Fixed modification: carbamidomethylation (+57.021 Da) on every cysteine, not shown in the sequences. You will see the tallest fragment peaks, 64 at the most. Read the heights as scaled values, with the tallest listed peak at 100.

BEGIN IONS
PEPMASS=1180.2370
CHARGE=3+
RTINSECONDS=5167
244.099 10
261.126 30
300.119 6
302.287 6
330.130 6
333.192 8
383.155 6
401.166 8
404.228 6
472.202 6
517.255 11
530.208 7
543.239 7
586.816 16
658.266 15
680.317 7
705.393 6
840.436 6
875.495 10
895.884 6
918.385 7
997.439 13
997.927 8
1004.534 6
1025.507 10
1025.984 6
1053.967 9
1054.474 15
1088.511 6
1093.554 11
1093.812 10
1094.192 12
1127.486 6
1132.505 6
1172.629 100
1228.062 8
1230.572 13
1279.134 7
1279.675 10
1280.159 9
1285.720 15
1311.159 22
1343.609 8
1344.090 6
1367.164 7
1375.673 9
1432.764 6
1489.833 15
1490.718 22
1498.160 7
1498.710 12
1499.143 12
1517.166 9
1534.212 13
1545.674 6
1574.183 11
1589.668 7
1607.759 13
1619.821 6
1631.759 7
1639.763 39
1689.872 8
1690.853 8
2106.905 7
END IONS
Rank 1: LM[Oxidation]PDSTEQPYGRVPM[Oxidation]DAEGFLPAEGITSLAWK (good)
Matched intensity: 55%
Cleavages seen: 13 of 31
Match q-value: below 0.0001
Protein match: Uncharacterized protein (Esi_0016_0019, D7FLH0)
Location: 360-391
Measured neutral mass: 3537.689 Da
Matched peaks: 1172.629 -> y11; 1639.763 -> y30^2; 261.126 -> b2; 1311.159 -> y24^2; 1490.718 -> b13; 586.816 -> y11^2; 1285.720 -> y12; 658.266 -> internal-PDSTEQ; 1054.474 -> b19^2 isotope; 1489.833 -> y14; 997.439 -> b9-18; 875.495 -> y8; 1053.967 -> b19^2; 401.166 -> internal-PDST; 333.192 -> y2; 1689.872 -> y16; 530.208 -> internal-PDSTE; 918.385 -> b8; 2106.905 -> b19; 300.119 -> internal-PDS; 1127.486 -> b20^2; 705.393 -> y6; 1004.534 -> y9; 1432.764 -> y13; 404.228 -> y3

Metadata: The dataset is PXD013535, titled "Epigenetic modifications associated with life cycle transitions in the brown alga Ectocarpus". Biological source: Ectocarpus siliculosus. Sample details: strain: Ec32; material: histones from isolated nuclei; extract: acid-extracted histones, SDS-PAGE gel band, protease digest. The protein sample was treated with trypsin for digestion. The peptide ions were fragmented by HCD; the mass spectrometer was Q Exactive HF-X.